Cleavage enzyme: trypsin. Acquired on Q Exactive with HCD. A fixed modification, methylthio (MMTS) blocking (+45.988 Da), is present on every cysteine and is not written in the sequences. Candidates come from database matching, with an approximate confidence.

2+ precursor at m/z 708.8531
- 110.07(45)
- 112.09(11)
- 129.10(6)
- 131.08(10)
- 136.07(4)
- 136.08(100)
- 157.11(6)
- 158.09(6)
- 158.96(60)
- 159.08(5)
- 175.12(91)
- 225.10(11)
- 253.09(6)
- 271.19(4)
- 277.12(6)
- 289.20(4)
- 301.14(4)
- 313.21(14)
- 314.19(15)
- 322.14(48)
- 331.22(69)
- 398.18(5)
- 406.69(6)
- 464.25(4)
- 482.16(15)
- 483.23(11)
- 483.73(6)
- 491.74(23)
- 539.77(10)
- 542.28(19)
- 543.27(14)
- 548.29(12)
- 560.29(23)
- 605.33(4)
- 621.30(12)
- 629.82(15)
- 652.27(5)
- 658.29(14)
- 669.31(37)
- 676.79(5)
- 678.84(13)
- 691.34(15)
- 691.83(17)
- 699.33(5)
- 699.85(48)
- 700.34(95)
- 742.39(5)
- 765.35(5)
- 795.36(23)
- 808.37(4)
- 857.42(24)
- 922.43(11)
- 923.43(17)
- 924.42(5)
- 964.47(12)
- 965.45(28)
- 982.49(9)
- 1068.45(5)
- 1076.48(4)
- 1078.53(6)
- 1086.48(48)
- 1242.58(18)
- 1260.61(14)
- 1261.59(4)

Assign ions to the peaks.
{"y1": 175.12, "y2": 331.22, "y4": 560.29, "y6²⁺": 406.69, "y8": 982.49, "y8²⁺": 491.74, "y9²⁺": 548.29, "y10²⁺": 629.82, "b2": 159.08, "b3": 322.14, "b6": 605.33, "b7": 742.39, "b8": 857.42, "b10": 1086.48, "b11": 1242.58, "y1-H2O": 157.11, "y1-NH3": 158.09, "y2-H2O": 313.21, "y2-NH3": 314.19, "y4-H2O": 542.28, "y4-NH3": 543.27, "y5-NH3": 658.29, "y6-NH3": 795.36, "y6-NH3²⁺": 398.18, "y8-H2O": 964.47, "y8-NH3": 965.45, "y8-NH3²⁺": 483.23, "y9-NH3": 1078.53, "y9-NH3²⁺": 539.77, "y10-NH3²⁺": 621.30, "a2": 131.08, "p-H2O²⁺": 699.85, "p-NH3²⁺": 700.34, "internal HD-CO": 225.10, "internal HD": 253.09, "internal HDND": 482.16, "imm H": 110.07, "imm R-NH3": 112.09, "imm Y": 136.08}

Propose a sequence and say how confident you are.
SAYLGLHDNDRR
P(correct): 99%
Alternative assignments: none in contention

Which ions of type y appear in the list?
y1, y2, y4, y6, y8, y9 and y10.